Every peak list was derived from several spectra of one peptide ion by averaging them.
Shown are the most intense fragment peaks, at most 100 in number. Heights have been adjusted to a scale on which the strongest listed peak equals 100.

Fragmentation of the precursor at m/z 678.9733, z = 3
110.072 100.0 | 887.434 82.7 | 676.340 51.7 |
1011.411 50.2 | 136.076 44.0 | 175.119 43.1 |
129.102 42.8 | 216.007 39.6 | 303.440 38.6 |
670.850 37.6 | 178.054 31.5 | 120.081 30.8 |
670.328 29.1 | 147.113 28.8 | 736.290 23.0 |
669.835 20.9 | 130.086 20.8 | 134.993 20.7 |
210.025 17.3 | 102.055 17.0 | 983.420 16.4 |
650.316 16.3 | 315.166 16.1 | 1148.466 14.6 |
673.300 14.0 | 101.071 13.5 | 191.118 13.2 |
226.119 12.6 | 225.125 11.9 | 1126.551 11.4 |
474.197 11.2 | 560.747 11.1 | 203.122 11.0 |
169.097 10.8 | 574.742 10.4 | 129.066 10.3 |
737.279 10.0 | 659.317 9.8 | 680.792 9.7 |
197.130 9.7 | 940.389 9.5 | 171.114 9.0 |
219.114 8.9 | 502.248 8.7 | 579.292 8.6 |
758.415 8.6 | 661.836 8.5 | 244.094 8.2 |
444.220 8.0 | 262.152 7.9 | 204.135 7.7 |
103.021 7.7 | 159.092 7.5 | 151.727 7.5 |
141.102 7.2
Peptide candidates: {"DRSDFDFGAHPNPSGPYR": "probable"}
Mods: none; Chemical formula: C89H123N27O29; Theoretical neutral mass: 2033.8980 Da; Explained intensity: 50%; Cleavages seen: 8 of 17
Peak labels:
175.119,y1
579.292,y5
676.340,y6
887.434,y8
444.220,y8++
650.316,y12++
474.197,b4
736.290,b6
940.389,b8
1011.411,b9
1148.466,b10
574.742,b10++
659.317,y6-NH3
983.420,a9
673.300,precursor-NH3+++
101.071,int(GA-CO)
129.066,int(GA)
110.072,immonium H
120.081,immonium F
136.076,immonium Y

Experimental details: The material is from Escherichia coli. The fragmentation method was HCD.